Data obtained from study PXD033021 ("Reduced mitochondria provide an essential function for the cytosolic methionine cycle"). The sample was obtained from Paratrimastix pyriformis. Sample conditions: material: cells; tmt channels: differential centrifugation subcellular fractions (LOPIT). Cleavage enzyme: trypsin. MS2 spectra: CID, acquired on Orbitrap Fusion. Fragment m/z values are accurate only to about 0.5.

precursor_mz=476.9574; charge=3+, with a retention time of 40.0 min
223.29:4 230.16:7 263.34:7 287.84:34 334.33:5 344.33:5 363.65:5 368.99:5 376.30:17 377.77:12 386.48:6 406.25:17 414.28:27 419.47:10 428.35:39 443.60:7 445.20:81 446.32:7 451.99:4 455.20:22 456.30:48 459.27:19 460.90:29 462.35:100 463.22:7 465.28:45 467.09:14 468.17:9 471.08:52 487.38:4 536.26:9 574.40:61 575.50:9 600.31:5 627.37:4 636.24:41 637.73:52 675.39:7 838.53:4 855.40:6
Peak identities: y1 +K[TMT6plex] at 376.30; y3 +PT at 574.40; y3(2+) at 287.84; y4 +T at 675.39; b4(2+) at 334.33; b5(2+) +S at 377.77; b6 +T at 855.40; b6(2+) at 428.35; y2-H2O at 459.27; b2-H2O at 455.20; b2-NH3 at 456.30; b6-NH3 at 838.53; b6-H2O(2+) at 419.47; a2 at 445.20; parent-H2O(3+) at 471.08; y3 iso1 at 575.50
Best candidate: [TMT6plex]-RSPPSTPTK[TMT6plex] 0.99
Elemental formula: C57[13C]8H111N15[15N]2O18 | Mass error: +0.1 ppm | Explained intensity: 50% | Cleavages seen: 4 of 8 | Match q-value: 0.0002 | Source protein: PAS domain S-box protein (PAPYR_6182, A0ABQ8UHE1) | Position in protein: 810-818 | Stretches of unproven order: R1-P4, P7-T8